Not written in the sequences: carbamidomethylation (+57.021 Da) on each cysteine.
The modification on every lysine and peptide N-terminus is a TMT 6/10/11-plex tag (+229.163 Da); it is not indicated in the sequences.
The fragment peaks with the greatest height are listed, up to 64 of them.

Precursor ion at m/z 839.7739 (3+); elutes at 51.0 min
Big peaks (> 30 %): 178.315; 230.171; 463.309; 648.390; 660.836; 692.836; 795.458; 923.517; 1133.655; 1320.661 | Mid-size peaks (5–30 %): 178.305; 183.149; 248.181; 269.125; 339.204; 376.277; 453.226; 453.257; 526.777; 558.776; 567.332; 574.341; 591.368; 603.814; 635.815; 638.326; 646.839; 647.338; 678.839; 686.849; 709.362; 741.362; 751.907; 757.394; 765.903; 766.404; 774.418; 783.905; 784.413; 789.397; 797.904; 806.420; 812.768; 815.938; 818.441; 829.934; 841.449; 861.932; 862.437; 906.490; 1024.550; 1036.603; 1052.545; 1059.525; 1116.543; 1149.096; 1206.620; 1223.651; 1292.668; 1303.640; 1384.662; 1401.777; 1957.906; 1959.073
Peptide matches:
- RSGGGM(ox)GGPGGPGNPLQFGQSK (0.99)
Calculated monoisotopic mass: 2516.2960 Da
Mass error: +1.5 ppm
Backbone bonds with an ion: 12 of 21
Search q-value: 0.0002
Stretches of unproven order: R1-G8, P9-G10, P12-G13
Marked peaks: 230.171 (tag ion), 269.125 (internal PGN), 339.204 (internal PLQ), 376.277 (y1), 453.226 (b8 2+), 453.257 (y6-H2O 2+), 463.309 (y2), 558.776 (b11 2+), 567.332 (y8 2+), 574.341 (y3-NH3), 591.368 (y3), 635.815 (b13 2+), 648.390 (y4), 692.836 (b14 2+), 741.362 (b15 2+), 789.397 (b16-NH3 2+), 795.458 (y5), 797.904 (b16 2+), 818.441 (p-CH4SO 3+), 841.449 (b8-CH4SO), 861.932 (b17 2+), 862.437 (b17 2+ iso1), 906.490 (y6-NH3), 923.517 (y6), 1036.603 (y7), 1052.545 (b11-CH4SO), 1059.525 (b10), 1116.543 (b11), 1133.655 (y8), 1206.620 (b13-CH4SO), 1320.661 (b14-CH4SO), 1384.662 (b14), 1401.777 (y11)

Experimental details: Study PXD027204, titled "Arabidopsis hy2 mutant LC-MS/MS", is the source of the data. The sample derives from Arabidopsis thaliana. Sample conditions: strain: Col-4; material: seedlings; genotype: wild type; medium: half-strength Murashige and Skoog, 1% sucrose, agar; fraction: 5. Enzymatic digestion was performed using trypsin. Setup: Orbitrap Fusion Lumos, HCD.